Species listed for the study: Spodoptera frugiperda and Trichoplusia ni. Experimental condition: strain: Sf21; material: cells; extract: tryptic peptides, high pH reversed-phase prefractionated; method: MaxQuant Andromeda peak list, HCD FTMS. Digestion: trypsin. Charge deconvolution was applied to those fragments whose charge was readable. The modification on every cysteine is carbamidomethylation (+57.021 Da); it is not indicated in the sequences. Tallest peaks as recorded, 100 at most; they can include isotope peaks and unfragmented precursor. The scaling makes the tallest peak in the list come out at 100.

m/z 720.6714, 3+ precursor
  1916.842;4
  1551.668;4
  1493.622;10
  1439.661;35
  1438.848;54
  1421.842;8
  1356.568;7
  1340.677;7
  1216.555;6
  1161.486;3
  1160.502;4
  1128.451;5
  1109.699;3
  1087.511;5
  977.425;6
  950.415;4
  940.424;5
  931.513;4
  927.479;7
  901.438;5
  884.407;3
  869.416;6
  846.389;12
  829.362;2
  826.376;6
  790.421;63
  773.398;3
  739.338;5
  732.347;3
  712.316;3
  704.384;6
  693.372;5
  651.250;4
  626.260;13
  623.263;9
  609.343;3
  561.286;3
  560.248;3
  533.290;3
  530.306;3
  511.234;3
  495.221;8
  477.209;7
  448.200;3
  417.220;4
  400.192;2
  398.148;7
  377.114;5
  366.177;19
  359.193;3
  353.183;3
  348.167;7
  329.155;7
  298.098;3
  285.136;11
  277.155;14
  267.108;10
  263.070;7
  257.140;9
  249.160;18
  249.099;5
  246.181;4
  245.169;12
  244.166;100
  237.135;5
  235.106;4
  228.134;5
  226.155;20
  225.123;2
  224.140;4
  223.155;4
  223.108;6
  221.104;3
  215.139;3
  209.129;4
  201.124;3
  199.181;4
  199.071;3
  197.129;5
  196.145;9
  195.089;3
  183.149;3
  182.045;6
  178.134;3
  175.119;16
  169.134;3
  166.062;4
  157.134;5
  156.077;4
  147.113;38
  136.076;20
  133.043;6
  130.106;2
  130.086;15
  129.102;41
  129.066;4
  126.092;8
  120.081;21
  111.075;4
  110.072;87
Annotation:
mz,ion
110.072,imm H
111.075,imm H iso1
120.081,imm F
129.102,y1-H2O
130.086,y1-NH3
130.106,y1-H2O iso1
136.076,imm Y
147.113,y1
226.155,y2-H2O
244.166,y2
245.169,y2 iso1
249.160,a2
277.155,b2
359.193,y3
366.177,int. HID
398.148,int. MEH
448.200,int. YFH
495.221,int. EHID
511.234,int. LMEH
533.290,a4
561.286,b4
732.347,b6
829.362,b7-NH3
846.389,b7
869.416,y7
950.415,b16-NH3++
977.425,b8
1160.502,b10-H2O
1161.486,b10-NH3
1551.668,b13
1916.842,b16
Interpretation: IYFHGNNMNSLMEHIDPK - 99%
Mods: none
Chemical formula: C95H142N26O28S2
Theoretical neutral mass: 2158.9928 Da
Precursor mass error: -0.2 ppm
Backbone bonds with an ion: 10 of 17
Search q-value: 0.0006